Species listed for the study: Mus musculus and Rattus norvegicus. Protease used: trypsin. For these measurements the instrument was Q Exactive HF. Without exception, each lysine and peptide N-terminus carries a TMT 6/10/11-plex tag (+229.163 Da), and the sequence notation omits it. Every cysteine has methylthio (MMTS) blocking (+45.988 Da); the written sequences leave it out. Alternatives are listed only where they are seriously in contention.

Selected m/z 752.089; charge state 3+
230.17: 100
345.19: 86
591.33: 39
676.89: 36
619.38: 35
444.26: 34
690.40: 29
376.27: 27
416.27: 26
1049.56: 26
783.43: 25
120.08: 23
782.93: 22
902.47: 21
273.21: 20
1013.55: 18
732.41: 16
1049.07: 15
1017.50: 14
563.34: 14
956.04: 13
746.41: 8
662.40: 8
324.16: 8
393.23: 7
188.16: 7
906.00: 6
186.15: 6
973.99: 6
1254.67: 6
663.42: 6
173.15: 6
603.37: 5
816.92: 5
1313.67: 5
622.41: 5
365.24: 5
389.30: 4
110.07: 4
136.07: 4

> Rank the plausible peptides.
DVFVPDDKEEFVK
Match confidence: very strong
Alternatives: none

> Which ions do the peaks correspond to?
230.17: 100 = tag ion
345.19: 86 = b_1
591.33: 39 = b_3
676.89: 36 = y_7(2+)
619.38: 35 = y_6(2+)
444.26: 34 = b_2
690.40: 29 = b_4
376.27: 27 = y_1
416.27: 26 = a_2
1049.56: 26 = none
783.43: 25 = y_9(2+) iso1
120.08: 23 = imm F
782.93: 22 = y_9(2+)
902.47: 21 = b_6
273.21: 20 = none
1013.55: 18 = none
732.41: 16 = none
1049.07: 15 = none
1017.50: 14 = b_7
563.34: 14 = a_3
956.04: 13 = none
746.41: 8 = p-NH3(3+)
662.40: 8 = a_4
324.16: 8 = none
393.23: 7 = none
188.16: 7 = none
906.00: 6 = y_11(2+)
186.15: 6 = none
973.99: 6 = none
1254.67: 6 = none
663.42: 6 = none
173.15: 6 = none
603.37: 5 = none
816.92: 5 = b_10(2+)
1313.67: 5 = none
622.41: 5 = y_3
365.24: 5 = none
389.30: 4 = none
110.07: 4 = none
136.07: 4 = none

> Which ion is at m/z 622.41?
Assignment for m/z 622.41: y_3, i.e. the last 3 residues (FVK), charge 1+.